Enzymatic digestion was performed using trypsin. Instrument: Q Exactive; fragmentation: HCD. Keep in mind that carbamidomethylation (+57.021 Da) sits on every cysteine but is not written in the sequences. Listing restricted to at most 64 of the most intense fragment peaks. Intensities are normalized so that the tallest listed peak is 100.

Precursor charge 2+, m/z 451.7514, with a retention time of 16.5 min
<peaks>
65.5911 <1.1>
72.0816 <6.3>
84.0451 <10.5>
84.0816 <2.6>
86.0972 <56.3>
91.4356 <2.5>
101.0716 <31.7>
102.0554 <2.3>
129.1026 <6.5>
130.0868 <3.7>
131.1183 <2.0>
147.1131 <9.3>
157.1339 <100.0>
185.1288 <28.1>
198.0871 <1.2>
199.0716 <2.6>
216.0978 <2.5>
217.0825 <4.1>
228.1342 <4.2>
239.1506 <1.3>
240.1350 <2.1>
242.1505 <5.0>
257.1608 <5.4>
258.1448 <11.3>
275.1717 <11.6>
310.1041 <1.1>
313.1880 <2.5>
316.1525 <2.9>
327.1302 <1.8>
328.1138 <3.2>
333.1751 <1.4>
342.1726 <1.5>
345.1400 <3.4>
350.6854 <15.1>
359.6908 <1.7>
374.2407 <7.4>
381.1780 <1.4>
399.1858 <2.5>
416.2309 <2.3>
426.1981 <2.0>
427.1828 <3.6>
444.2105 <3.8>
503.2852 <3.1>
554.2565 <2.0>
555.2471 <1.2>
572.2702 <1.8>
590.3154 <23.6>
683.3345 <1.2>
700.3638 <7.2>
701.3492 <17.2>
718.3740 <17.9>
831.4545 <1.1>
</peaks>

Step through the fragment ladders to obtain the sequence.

Since the precursor at m/z 451.7514 has charge 2+, its neutral mass is 901.488 Da.

Here is the y series, read from the C-terminus and starting from water plus a proton (19.018):
y1 147.1131: +128.0953 = K
y2 275.1717: +128.0586 = Q
y3 374.2407: +99.0690 = V
y4 503.2852: +129.0445 = E
y5 590.3154: +87.0302 = S
y6 718.3740: +128.0586 = Q
y7 831.4545: +113.0805 = L/I
Gap from the last y ion to MH+: 71.04 = A

For the b series, read from the N-terminus and start from a proton (1.007):
b2 185.1288: +184.1215 = possibly A + L/I (order not shown)
b3 313.1880: +128.0592 = Q

The sequence assigned to this spectrum is ALQSEVQK, and its computed mass is 901.487 Da. The steps do not tell L from I, so the letters chosen there are not shown by the ladders.

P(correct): 99%
Identified fragments: 72.0816 -> imm V; 84.0451 -> imm E-H2O; 84.0816 -> imm K-NH3; 86.0972 -> imm L/I; 101.0716 -> imm Q; 102.0554 -> imm E; 129.1026 -> y1-H2O; 130.0868 -> y1-NH3; 147.1131 -> y1; 157.1339 -> a2; 185.1288 -> b2; 198.0871 -> int QS-H2O; 199.0716 -> int SE-H2O; 216.0978 -> int QS; 217.0825 -> int SE; 228.1342 -> int VQ; 242.1505 -> int LQ; 257.1608 -> y2-H2O; 258.1448 -> y2-NH3; 275.1717 -> y2; 313.1880 -> b3; 316.1525 -> int SEV; 327.1302 -> int QSE-H2O; 345.1400 -> int QSE; 350.6854 -> y6-H2O^2+; 359.6908 -> y6^2+; 374.2407 -> y3; 416.2309 -> y7^2+; 444.2105 -> int QSEV; 503.2852 -> y4; 590.3154 -> y5; 700.3638 -> y6-H2O; 701.3492 -> y6-NH3; 718.3740 -> y6; 831.4545 -> y7